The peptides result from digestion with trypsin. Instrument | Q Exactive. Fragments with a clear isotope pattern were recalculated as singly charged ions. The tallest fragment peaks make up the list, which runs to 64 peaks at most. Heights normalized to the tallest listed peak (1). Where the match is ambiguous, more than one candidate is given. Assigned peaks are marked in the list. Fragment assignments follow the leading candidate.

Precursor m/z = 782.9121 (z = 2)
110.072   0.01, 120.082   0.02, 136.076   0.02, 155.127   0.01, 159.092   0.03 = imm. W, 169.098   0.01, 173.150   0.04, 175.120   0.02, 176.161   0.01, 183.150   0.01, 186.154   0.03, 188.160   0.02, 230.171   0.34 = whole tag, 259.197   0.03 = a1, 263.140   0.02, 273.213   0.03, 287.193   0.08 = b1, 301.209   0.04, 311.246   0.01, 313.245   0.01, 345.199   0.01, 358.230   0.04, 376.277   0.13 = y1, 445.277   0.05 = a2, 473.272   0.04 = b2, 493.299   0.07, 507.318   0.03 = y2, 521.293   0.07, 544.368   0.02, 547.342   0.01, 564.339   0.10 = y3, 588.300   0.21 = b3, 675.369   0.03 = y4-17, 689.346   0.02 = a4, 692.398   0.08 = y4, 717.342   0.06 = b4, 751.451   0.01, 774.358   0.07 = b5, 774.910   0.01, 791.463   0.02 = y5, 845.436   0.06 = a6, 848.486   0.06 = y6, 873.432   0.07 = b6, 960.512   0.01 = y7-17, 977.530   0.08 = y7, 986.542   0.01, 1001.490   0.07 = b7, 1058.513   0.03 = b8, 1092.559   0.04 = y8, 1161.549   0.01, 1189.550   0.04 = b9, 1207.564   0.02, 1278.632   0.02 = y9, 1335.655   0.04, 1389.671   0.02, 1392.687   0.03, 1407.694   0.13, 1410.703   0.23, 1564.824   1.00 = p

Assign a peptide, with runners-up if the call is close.
[+229.1629]-GWDEGVQGMK[+229.1629] (99%)

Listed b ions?
b1, b2, b3, b4, b5, b6, b7, b8 and b9.

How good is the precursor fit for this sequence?
The expected m/z is 782.9133, making the error -1.6 ppm.

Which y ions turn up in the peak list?
y1, y2, y3, y4, y5, y6, y7, y8 and y9.